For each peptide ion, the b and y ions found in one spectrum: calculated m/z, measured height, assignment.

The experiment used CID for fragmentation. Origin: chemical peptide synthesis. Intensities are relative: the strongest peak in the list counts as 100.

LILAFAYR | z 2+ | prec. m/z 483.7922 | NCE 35
227.18	31	b2
338.18	4	y2
340.26	11	b3
370.71	7	y6^2
409.22	9	y3
411.30	13	b4
427.25	2	y7^2
556.29	28	y4
558.36	5	b5
627.32	27	y5
629.40	4	b6
740.41	100	y6
792.47	2	b7
853.49	1	y7

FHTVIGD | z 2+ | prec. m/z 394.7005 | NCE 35
134.04	20	y1
191.07	63	y2
285.13	5	b2
304.15	22	y3
328.18	2	b6^2
386.18	14	b3
403.22	2	y4
485.25	19	b4
504.27	9	y5
598.33	100	b5
655.36	33	b6

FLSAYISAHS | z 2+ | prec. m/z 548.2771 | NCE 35
243.11	3	y2
261.16	30	b2
314.15	6	y3
348.19	5	b3
374.68	2	y7^2
401.18	31	y4
418.20	7	y8^2
419.23	6	b4
474.74	3	y9^2
495.76	28	b9^2
514.26	22	y5
582.29	9	b5
677.33	34	y6
695.38	15	b6
748.36	16	y7
782.41	3	b7
835.39	100	y8
948.48	2	y9

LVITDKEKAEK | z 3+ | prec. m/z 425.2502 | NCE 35
213.16	8	b2
366.72	3	y6^2
475.29	6	y4
531.30	100	y9^2
580.83	6	y10^2

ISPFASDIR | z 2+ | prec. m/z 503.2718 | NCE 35
201.12	3	b2
288.20	6	y2
403.23	100	y3
446.73	2	y8^2
490.26	2	y4
516.28	1	b5
561.30	2	y5
718.34	2	b7
805.42	12	y7

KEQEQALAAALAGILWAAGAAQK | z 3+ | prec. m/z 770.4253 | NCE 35
258.14	2	b2
275.17	3	y2
346.21	19	y3
386.20	2	b3
414.22	1	b7^2
417.25	22	y4
449.74	1	b8^2
458.26	2	y9^2
474.27	52	y5
485.25	2	b9^2
514.80	2	y10^2
515.25	2	b4
520.77	2	b10^2
543.31	1	y11^2
545.30	41	y6
577.31	10	b11^2
578.83	5	y12^2
612.83	12	b12^2
616.34	23	y7
635.37	44	y13^2
641.34	19	b13^2
643.30	7	b5
670.89	4	y14^2
697.89	41	b14^2
706.41	6	y15^2
714.34	100	b6
754.43	28	b15^2
798.47	3	y17^2
802.42	48	y8
827.43	9	b7
833.99	3	y18^2
847.47	26	b16^2
882.99	58	b17^2
898.01	2	y19^2
898.46	5	b8
915.50	15	y9
918.50	74	b18^2
947.02	54	b19^2
962.54	3	y20^2
969.50	3	b9
982.53	52	b20^2
1018.05	23	b21^2
1026.57	6	y21^2
1028.59	4	y10
1040.54	4	b10
1082.08	31	b22^2
1085.61	10	y11
1153.62	4	b11
1156.65	3	y12

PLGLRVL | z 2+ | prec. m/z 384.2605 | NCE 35
211.14	22	b2
268.17	3	b3
269.18	1	b5^2
318.71	7	b6^2
335.73	1	y6^2
500.36	3	y4
557.38	100	y5
636.42	1	b6
670.46	15	y6

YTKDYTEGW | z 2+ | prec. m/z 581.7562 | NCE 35
205.10	28	y1
262.12	60	y2
265.12	31	b2
391.16	9	y3
393.21	7	b3
449.70	2	y7^2
451.20	2	b7^2
479.71	12	b8^2
492.21	28	y4
500.22	1	y8^2
508.24	18	b4
655.27	11	y5
671.30	35	b5
770.30	12	y6
772.35	30	b6
898.39	100	y7
901.39	85	b7
958.42	69	b8
999.44	15	y8

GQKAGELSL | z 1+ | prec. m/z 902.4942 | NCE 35
314.18	4	b3
385.22	13	b4
442.24	6	b5
518.28	2	y5
571.28	38	b6
589.32	7	y6
684.37	100	b7
717.41	49	y7
771.40	63	b8

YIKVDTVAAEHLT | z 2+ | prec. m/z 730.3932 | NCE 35
233.15	1	y2
277.15	4	b2
370.21	6	y3
370.70	2	y7^2
405.25	4	b3
410.23	1	b7^2
421.22	1	y8^2
445.75	3	b8^2
481.27	4	b9^2
499.25	5	y4
504.32	18	b4
528.27	3	y10^2
545.79	3	b10^2
570.29	14	y5
592.32	40	y11^2
614.32	55	b11^2
619.34	13	b5
641.33	25	y6
648.86	11	y12^2
670.86	100	b12^2
740.39	3	y7
819.46	14	b7
841.44	11	y8
890.50	12	b8
956.47	29	y9
961.54	6	b9
1055.54	28	y10
1090.58	11	b10
1183.63	10	y11
1227.64	3	b11

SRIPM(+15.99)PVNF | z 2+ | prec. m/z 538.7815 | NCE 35
166.09	8	y1
227.64	1	b4^2
244.14	5	b2
280.13	29	y2
357.22	19	b3
399.22	24	b7^2
454.28	2	b4
456.24	100	b8^2
476.25	71	y4
495.27	11	y8^2
601.31	86	b5
623.29	2	y5
720.34	18	y6
797.43	68	b7
833.42	3	y7
911.48	14	b8

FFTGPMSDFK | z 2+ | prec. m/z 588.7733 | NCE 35
294.18	22	y2
295.14	29	b2
362.67	2	y6^2
391.18	2	y7^2
396.19	12	b3
409.21	3	y3
441.70	8	y8^2
453.21	4	b4
496.24	4	y4
681.31	1	b6
724.33	18	y6
768.34	1	b7
781.35	29	y7
882.40	100	y8
883.37	52	b8
1029.47	3	y9
1030.43	3	b9